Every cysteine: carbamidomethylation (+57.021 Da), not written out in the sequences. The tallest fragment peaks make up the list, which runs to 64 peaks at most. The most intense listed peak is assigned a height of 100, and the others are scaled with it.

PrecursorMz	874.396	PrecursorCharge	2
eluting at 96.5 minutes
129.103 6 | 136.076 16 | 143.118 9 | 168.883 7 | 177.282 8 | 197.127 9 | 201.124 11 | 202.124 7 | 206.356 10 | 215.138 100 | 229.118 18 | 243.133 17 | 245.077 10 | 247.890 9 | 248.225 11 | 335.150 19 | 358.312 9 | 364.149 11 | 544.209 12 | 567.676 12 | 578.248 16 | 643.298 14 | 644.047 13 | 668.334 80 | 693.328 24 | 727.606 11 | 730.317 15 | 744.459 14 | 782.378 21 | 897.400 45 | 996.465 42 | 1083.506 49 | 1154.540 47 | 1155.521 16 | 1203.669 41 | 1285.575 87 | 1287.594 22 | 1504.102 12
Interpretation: EAYVMASVDNPHVCR (confidence 99%)
Modified residues: only the fixed ones; Molecular formula: C73H114N22O24S2; Calculated monoisotopic mass: 1746.7818 Da; Cleavages seen: 9 of 14; Observed mass: 1746.777 Da; Order not shown by the fragments: E1-Y3, P11-V13, C14-R15
Labelled peaks:
Imm-Y 136.08
y2 335.15
b3 364.15
y11++ 643.30
y5 668.33
y6 782.38
y7 897.40
y8 996.47
y9 1083.51
y10 1154.54
y11 1285.58

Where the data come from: The biological source of the sample is Homo sapiens. Sample details: material: cells; extract: EGFR immunoprecipitate; method: AP-MS, Q Exactive. Fragmentation | HCD.